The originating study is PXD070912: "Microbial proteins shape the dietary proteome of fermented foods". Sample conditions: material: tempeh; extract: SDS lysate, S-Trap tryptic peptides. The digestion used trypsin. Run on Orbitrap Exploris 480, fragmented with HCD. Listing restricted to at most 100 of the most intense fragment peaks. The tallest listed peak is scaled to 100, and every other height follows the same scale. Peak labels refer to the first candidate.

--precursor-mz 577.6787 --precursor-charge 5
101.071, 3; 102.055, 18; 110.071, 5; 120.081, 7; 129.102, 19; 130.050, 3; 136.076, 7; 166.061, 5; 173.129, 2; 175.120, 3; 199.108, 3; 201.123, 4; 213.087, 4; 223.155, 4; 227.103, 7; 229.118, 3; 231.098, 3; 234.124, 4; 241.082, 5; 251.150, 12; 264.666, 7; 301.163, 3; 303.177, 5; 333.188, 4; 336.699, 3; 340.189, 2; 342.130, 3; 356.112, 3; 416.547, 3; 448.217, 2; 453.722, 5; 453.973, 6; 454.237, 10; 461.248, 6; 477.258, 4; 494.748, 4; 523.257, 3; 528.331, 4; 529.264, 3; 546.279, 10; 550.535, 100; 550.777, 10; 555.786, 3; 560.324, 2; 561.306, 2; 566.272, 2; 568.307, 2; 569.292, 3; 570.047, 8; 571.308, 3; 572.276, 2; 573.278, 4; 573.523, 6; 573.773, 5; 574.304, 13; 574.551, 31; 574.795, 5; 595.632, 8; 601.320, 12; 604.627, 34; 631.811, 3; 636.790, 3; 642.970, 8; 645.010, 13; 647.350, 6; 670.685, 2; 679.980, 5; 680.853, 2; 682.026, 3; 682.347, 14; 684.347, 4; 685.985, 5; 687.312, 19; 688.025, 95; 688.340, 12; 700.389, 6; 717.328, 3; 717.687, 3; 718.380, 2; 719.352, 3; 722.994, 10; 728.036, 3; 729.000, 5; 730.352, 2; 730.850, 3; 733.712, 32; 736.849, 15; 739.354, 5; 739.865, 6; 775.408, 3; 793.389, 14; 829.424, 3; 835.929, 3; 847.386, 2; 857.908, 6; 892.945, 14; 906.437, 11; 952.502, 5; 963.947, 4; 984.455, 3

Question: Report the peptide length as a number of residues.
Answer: Its length is 23 residues.

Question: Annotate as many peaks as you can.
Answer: 175.12 is y1 +R, 303.18 is y2 +Q, 847.39 is y6, 984.46 is y7 +H, 636.79 is y9^2 +C(cam)K, 687.31 is y10^2 +T, 736.85 is y11^2 +V, 793.39 is y12^2 +L, 529.26 is y12^3, 857.91 is y13^2 +E, 572.28 is y13^3, 906.44 is y14^2 +P, 604.63 is y14^3, 963.95 is y15^2 +D, 642.97 is y15^3, 685.99 is y16^3 +E, 729.00 is y17^3 +E, 601.32 is b5, 301.16 is b5^2, 700.39 is b6 +V, 829.42 is b7 +E, 340.19 is PEL internal, 342.13 is EDP internal, 101.07 is imm Q, 102.06 is imm E, 110.07 is imm H

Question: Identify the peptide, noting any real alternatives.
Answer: LKETEVEEDPELVTC(cam)KHQC(cam)QQQR
Confidence in the match: 99%

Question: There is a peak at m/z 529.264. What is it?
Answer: m/z 529.264 is assigned as y12^3, that is, the last 12 residues (LVTCKHQCQQQR), charge 3+.

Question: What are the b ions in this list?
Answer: b5, b6 and b7.

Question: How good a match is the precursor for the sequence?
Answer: The m/z should be 577.6771 in theory, so the error is +2.8 ppm.